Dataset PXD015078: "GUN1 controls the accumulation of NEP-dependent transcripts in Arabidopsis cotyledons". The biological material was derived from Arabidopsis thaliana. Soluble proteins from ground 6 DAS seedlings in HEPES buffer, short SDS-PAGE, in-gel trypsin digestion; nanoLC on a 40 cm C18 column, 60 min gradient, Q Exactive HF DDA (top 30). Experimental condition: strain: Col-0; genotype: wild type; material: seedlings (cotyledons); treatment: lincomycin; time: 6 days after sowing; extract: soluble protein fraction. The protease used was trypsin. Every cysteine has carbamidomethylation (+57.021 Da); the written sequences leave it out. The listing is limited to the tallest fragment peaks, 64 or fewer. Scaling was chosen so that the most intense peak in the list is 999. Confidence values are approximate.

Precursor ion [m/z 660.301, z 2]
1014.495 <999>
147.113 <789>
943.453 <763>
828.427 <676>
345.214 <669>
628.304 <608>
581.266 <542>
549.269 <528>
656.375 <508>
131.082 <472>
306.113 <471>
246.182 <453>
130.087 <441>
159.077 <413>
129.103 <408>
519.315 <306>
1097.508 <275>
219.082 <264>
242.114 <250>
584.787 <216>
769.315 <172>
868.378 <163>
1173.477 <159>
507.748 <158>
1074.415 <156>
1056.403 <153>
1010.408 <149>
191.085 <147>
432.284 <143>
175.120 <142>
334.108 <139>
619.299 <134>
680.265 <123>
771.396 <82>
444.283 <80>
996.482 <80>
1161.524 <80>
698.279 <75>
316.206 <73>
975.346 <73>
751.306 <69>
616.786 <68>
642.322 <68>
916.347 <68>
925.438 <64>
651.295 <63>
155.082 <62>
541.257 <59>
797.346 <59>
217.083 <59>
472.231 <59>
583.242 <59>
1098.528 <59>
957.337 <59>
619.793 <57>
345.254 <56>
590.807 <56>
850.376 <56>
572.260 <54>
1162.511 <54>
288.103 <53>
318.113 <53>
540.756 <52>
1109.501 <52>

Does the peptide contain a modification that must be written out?
Yes, it is modified: oxidation on M3.

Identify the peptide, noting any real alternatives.
SAM[+15.9949]ADGDHSSVVK
Conf.: firm
Competing matches: none in contention

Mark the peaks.
129.10,y1-H2O
130.09,y1-NH3
131.08,a2
147.11,y1
159.08,b2
191.09,internal AM[+15.9949]-CO
219.08,internal AM[+15.9949]
242.11,b3-CH4SO
246.18,y2
288.10,b3-H2O
306.11,b3
334.11,internal M[+15.9949]AD
345.25,y3
432.28,y4
472.23,y9 2+
507.75,y10 2+
519.32,y5
549.27,y11-CH4SO 2+
572.26,y11-H2O 2+
581.27,y11 2+
584.79,y12-CH4SO 2+
616.79,y12 2+
628.30,p-CH4SO 2+
651.30,p-H2O 2+
656.38,y6
771.40,y7
828.43,y8
925.44,y9-H2O
943.45,y9
957.34,b10-H2O
975.35,b10
996.48,y10-H2O
1014.50,y10
1056.40,b11-H2O
1074.42,b11
1161.52,y11
1173.48,b12

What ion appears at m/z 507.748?
m/z 507.748: y10 2+, the last 10 residues (ADGDHSSVVK), charge 2+.

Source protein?
Superoxide dismutase [Mn] 2, mitochondrial (MSD2, Q9LYK8), residues 81 to 93 (other genes whose proteins hold it: 1).

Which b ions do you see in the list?
b2, b3, b10, b11 and b12.